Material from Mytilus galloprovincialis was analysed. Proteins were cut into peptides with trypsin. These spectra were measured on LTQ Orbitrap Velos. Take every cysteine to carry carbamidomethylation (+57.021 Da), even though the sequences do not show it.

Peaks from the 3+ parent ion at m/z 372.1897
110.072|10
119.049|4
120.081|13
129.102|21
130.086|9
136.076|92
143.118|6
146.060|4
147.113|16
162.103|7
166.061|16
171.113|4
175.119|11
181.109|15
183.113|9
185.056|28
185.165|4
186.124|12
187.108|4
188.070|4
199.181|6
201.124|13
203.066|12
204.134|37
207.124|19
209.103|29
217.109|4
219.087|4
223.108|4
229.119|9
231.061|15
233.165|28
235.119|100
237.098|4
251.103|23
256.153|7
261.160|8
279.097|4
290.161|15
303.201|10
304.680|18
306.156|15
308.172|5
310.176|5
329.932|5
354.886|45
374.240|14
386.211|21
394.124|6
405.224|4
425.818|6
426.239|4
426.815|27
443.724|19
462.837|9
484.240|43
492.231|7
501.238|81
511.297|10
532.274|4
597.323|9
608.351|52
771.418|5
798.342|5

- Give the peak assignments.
  147.113 is y1 +K | 204.134 is y2 +G | 303.201 is y3 +V | 374.240 is y4 +A | 511.297 is y5 +H | 256.153 is y5^2+ | 608.351 is y6 +P | 304.680 is y6^2+ | 771.418 is y7 +Y | 386.211 is y7^2+ | 443.724 is y8^2+ +D | 501.238 is y9^2+ +D | 229.119 is b2 +ID | 129.102 is y1-H2O | 130.086 is y1-NH3 | 186.124 is y2-H2O | 187.108 is y2-NH3 | 492.231 is y9-H2O^2+ | 201.124 is a2 | 143.118 is int. AV-CO | 171.113 is int. AV | 181.109 is int. HA-CO | 203.066 is int. DD-CO | 207.124 is int. PH-CO | 209.103 is int. HA | 231.061 is int. DD | 235.119 is int. PH | 251.103 is int. DY-CO | 279.097 is int. DY | 306.156 is int. PHA | 308.172 is int. HAV | 394.124 is int. DDY | 405.224 is int. PHAV | 110.072 is immonium H | 136.076 is immonium Y

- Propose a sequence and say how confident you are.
  IDDYPHAVGK (99%)